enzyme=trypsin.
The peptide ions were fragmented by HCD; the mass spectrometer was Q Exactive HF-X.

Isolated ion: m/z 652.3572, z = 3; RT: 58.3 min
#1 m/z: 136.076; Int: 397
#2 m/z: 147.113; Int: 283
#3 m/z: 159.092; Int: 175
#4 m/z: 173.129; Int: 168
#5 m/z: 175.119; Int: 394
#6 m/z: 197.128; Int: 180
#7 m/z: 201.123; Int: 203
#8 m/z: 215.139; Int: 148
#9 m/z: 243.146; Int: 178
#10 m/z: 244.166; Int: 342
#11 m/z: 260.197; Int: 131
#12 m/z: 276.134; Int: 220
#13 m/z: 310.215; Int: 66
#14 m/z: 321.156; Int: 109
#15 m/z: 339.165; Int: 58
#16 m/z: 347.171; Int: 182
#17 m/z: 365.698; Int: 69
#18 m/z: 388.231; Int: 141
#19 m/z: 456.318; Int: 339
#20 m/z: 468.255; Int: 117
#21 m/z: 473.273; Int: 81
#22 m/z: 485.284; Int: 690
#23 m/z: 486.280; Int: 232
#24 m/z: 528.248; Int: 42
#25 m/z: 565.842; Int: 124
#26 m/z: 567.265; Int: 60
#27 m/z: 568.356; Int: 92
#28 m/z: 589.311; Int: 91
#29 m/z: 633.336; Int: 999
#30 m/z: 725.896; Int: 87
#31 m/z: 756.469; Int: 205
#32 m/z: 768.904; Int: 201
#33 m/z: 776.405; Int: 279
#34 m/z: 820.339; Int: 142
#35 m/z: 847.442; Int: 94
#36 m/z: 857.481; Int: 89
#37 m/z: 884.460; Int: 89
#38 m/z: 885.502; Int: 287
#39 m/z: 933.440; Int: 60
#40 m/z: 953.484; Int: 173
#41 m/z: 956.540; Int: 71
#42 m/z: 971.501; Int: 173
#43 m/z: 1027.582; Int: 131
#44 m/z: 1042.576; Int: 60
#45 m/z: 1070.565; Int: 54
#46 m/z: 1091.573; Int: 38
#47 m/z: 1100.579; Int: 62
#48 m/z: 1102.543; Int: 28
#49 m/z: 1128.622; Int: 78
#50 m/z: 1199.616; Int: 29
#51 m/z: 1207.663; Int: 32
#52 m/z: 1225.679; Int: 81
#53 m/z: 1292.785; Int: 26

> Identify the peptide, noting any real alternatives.
1) RDITFPPGSVEATQPVLK [secure]

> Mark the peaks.
147.113 y1
260.197 y2
456.318 y4
756.469 y7
885.502 y8
1128.622 y11
1225.679 y12
633.336 b5
365.698 b6(2+)
884.460 b8
971.501 b9
1070.565 b10
1199.616 b11
1207.663 y12-H2O
468.255 b4-H2O
953.484 b9-H2O
310.215 internal-PVL
339.165 internal-PPGS

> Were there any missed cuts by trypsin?
1: after R1.

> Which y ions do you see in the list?
y1, y2, y4, y7, y8, y11 and y12.

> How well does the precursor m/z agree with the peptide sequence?
The m/z calculates to 652.3581, so the error is -1.3 ppm.

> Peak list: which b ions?
b5, b6, b8, b9, b10 and b11.